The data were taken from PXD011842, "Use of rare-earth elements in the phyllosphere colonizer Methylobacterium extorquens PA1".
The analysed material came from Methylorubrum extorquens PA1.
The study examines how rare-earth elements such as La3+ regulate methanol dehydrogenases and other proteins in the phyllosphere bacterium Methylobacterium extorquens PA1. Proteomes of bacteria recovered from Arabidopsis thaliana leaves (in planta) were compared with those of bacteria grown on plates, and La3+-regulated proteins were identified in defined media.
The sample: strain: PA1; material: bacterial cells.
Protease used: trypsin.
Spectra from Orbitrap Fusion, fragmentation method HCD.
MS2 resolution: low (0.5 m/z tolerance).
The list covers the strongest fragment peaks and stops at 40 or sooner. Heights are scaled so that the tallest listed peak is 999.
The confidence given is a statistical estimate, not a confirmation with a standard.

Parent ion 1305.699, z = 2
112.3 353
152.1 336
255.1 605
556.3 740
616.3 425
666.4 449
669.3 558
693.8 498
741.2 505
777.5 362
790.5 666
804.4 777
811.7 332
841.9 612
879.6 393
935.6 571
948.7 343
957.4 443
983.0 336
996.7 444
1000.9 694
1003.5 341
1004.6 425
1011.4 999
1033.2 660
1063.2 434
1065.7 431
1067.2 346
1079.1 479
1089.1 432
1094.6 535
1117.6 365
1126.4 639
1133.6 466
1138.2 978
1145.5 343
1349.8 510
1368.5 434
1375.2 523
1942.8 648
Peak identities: 804.4 y7, 556.3 b6, 669.3 b7, 879.6 b9
Candidates:
1) VAAGEKLPLTQDQVKLDGWAVESR 60%